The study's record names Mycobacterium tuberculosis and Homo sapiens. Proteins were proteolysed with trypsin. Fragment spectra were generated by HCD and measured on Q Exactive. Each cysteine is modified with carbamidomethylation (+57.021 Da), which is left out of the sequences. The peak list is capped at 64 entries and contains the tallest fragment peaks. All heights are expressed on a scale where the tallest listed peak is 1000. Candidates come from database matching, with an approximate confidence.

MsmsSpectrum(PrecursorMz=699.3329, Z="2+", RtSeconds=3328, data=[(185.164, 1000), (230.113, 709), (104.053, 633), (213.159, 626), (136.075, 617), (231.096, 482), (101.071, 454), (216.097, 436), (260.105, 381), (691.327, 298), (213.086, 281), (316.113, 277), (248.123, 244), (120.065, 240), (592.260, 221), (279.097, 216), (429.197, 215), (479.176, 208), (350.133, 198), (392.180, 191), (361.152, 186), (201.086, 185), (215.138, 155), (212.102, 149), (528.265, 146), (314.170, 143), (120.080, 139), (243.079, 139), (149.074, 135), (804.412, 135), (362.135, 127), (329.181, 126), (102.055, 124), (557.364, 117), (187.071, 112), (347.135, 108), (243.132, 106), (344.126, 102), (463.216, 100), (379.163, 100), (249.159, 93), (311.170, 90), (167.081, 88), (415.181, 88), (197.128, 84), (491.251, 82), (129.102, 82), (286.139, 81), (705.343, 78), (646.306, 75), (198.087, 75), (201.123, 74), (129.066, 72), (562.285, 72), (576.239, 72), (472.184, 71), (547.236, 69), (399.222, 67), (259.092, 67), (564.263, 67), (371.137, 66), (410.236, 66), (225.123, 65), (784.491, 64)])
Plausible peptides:
* VLYDAELSQMQT | almost certain
Modified residues: none
Species: Homo sapiens
Peptide ends: one end was not made by the enzyme
Matched peaks: 101.07: imm Q; 102.06: y1-H2O; 104.05: imm M; 120.07: y1; 136.08: imm Y; 185.16: a2; 187.07: int DA; 198.09: int SQ-H2O; 201.09: int AE; 201.12: int LS; 213.16: b2; 215.14: int EL-CO; 216.10: int SQ; 225.12: int EL-H2O; 230.11: y2-H2O; 231.10: y2-NH3; 243.13: int EL; 248.12: y2; 260.11: int QM; 279.10: int YD; 311.17: int LSQ-H2O; 314.17: int AEL; 316.11: int DAE; 329.18: int LSQ; 347.14: int SQM; 350.13: int YDA; 361.15: y3-H2O; 362.14: y3-NH3; 379.16: y3; 392.18: int LYD; 429.20: int DAEL; 463.22: int LYDA; 479.18: int YDAE; 491.25: b4; 562.29: b5; 576.24: y5-H2O; 691.33: b6; 804.41: b7